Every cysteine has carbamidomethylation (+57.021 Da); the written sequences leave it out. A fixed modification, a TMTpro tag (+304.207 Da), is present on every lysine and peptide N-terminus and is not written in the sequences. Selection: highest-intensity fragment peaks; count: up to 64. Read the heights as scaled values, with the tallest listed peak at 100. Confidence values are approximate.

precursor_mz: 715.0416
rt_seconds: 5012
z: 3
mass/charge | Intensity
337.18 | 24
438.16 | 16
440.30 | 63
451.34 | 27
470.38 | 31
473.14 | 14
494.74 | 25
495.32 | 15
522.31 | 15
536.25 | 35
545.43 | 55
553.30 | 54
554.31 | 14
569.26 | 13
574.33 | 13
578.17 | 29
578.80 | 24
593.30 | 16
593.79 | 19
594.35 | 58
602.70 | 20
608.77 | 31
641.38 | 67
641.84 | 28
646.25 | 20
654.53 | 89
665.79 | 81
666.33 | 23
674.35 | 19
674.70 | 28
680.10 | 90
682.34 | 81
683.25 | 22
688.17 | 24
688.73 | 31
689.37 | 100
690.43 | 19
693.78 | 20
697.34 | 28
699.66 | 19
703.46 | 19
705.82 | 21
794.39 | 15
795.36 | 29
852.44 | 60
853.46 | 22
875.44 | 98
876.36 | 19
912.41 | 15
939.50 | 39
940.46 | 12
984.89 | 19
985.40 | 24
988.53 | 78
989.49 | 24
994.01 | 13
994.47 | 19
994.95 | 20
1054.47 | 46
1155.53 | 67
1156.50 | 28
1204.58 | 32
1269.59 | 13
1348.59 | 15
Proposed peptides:
1. PATDWLTDSGIELGAHR: 99%
Modifications: only the fixed ones
Formula: C88[13C]7H148N24[15N]2O30
Calculated mass: 2142.1030 Da
Error: -0.0 ppm
From protein: Ferredoxin reductase (KY5_2089c, A0A291Q6J7)
Residues: 239-255
Taxon: Streptomyces formicae
Observed mass: 2142.103 Da
Peak labels:
y4+ 440.30
y9++ 470.38
b2+ 473.14
y5+ 553.30
y5+ isotope 554.31
b3+ 574.33
y11++ 578.17
b8-H2O++ 593.79
b8++ 602.70
b9++ 646.25
b10-H2O++ 665.79
b10++ 674.70
y6+ 682.34
y6+ isotope 683.25
b4+ 689.37
b4+ isotope 690.43
y7+ 795.36
y8+ or b13++ 852.44
b5+ 875.44
b5+ isotope 876.36
y9+ 939.50
y9+ isotope 940.46
b16++ 984.89
b6+ 988.53
b6+ isotope 989.49
y10+ 1054.47
y11+ 1155.53
y11+ isotope 1156.50
b8+ 1204.58
b10+ 1348.59

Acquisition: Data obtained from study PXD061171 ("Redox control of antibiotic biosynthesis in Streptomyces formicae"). Origin (species): Streptomyces formicae. The sample: material: whole-cell biomass; medium: SFM agar; time: 5 days growth. Protease: trypsin. Instrument and fragmentation method: Orbitrap Eclipse, CID. Fragment tolerance: 0.5 m/z.